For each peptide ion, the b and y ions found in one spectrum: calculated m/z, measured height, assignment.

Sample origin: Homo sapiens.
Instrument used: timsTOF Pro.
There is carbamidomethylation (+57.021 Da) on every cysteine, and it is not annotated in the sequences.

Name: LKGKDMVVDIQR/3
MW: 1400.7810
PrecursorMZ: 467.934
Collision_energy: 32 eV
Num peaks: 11
303.178 715 y2+
416.262 818 y3+
531.289 999 y4+
542.330 482 b5+
552.298 784 y9++
614.342 801 b11++
630.357 801 y5+
673.370 353 b6+
729.425 921 y6+
772.439 301 b7+
975.493 525 y8+

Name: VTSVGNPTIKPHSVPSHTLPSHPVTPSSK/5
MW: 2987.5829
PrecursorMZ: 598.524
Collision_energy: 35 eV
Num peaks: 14
234.145 454 y2+
321.177 556 y3+
418.230 394 y4+
519.277 216 y5+
618.346 340 y6+
625.841 589 y12++
715.398 367 y7+
786.412 999 y15++
852.457 221 y8+
939.489 324 y9+
996.518 524 y19++
1036.542 292 y10+
1149.626 486 y11+
1318.711 313 b13+

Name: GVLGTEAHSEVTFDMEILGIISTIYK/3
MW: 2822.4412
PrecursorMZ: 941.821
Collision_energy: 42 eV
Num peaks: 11
524.308 123 y4+
540.770 393 b11++
611.340 331 y5+
722.341 662 b14++
724.424 999 y6+
765.389 550 b8+
787.861 662 b15++
837.508 264 y7+
894.529 337 y8+
908.925 573 b17++
1007.614 191 y9+

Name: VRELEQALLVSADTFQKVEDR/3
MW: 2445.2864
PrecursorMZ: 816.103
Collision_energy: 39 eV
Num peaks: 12
378.206 926 b6++
576.343 718 b10++
627.346 947 b5+
646.352 614 y5+
648.315 999 y11++
826.442 260 b7+
921.479 104 y7+
939.526 146 b8+
1052.610 229 b9+
1136.595 947 b20++
1208.591 770 y10+
1295.623 739 y11+

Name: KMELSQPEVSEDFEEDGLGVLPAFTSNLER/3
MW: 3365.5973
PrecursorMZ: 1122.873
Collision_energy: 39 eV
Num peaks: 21
260.143 999 b2+
517.767 991 y9++
574.309 579 y10++
589.301 389 b5+
618.321 351 y5+
717.360 503 b6+
719.368 793 y6+
937.474 397 y8+
943.455 679 b8+
975.917 389 b17++
1032.459 946 b18++
1034.526 625 y9+
1060.970 892 b19++
1110.504 549 b20++
1147.611 633 y10+
1167.046 450 b21++
1246.679 519 y11+
1303.700 397 y12+
1325.630 602 y24++
1473.806 557 y14+
1554.238 480 y28++

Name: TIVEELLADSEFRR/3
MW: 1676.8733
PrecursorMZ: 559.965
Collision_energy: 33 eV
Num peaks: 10
331.220 628 y2+
440.717 999 y7++
478.288 698 y3+
553.801 515 y9++
618.323 578 y10++
682.844 490 y11++
694.363 421 y5+
732.378 873 y12++
809.390 295 y6+
880.427 415 y7+